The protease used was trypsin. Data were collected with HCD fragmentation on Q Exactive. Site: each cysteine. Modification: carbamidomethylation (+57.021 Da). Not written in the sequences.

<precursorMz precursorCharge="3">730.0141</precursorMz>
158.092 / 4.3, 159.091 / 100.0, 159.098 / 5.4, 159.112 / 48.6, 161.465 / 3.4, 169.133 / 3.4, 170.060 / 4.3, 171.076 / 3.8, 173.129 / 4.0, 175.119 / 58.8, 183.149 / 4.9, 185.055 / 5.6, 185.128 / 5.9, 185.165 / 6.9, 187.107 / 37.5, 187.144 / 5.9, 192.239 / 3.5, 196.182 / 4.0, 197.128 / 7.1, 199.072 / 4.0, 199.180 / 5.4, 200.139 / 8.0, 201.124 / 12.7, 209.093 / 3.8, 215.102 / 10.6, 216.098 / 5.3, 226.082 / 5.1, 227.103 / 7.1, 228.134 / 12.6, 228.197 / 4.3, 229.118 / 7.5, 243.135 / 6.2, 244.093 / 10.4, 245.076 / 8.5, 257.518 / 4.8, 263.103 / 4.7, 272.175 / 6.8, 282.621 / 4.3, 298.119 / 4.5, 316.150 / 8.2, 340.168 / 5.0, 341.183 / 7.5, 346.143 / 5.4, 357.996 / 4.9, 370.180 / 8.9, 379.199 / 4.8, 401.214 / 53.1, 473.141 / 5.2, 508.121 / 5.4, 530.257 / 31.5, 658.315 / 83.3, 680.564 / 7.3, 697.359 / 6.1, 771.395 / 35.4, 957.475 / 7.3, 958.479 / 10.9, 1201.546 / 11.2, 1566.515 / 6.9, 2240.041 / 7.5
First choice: SVENLMDVVDEWIQEPER (0.99)
PTMs: none
Formula: C94H146N24O34S
Monoisotopic mass: 2187.0154 Da
Precursor mass error: +2.3 ppm
Matched intensity: 75%
Bonds covered: 9 of 17
What each peak is:
158.092 / 4.3 y1-NH3, 159.091 / 100.0 imm(W), 159.098 / 5.4 none, 159.112 / 48.6 a2, 161.465 / 3.4 none, 169.133 / 3.4 none, 170.060 / 4.3 none, 171.076 / 3.8 none, 173.129 / 4.0 none, 175.119 / 58.8 y1, 183.149 / 4.9 none, 185.055 / 5.6 none, 185.128 / 5.9 none, 185.165 / 6.9 none, 187.107 / 37.5 b2, 187.144 / 5.9 none, 192.239 / 3.5 none, 196.182 / 4.0 none, 197.128 / 7.1 none, 199.072 / 4.0 none, 199.180 / 5.4 none, 200.139 / 8.0 internal NL-CO, 201.124 / 12.7 internal VE-CO, 209.093 / 3.8 internal EP-H2O, 215.102 / 10.6 internal DV, 216.098 / 5.3 internal EN-CO, 226.082 / 5.1 internal EN-H2O, 227.103 / 7.1 internal EP, 228.134 / 12.6 internal NL, 228.197 / 4.3 none, 229.118 / 7.5 internal VE, 243.135 / 6.2 none, 244.093 / 10.4 internal EN, 245.076 / 8.5 internal DE, 257.518 / 4.8 none, 263.103 / 4.7 none, 272.175 / 6.8 none, 282.621 / 4.3 none, 298.119 / 4.5 none, 316.150 / 8.2 b3, 340.168 / 5.0 none, 341.183 / 7.5 none, 346.143 / 5.4 internal MDV, 357.996 / 4.9 none, 370.180 / 8.9 none, 379.199 / 4.8 none, 401.214 / 53.1 y3, 473.141 / 5.2 none, 508.121 / 5.4 none, 530.257 / 31.5 y4, 658.315 / 83.3 y5, 680.564 / 7.3 none, 697.359 / 6.1 none, 771.395 / 35.4 y6, 957.475 / 7.3 y7, 958.479 / 10.9 none, 1201.546 / 11.2 y9, 1566.515 / 6.9 none, 2240.041 / 7.5 none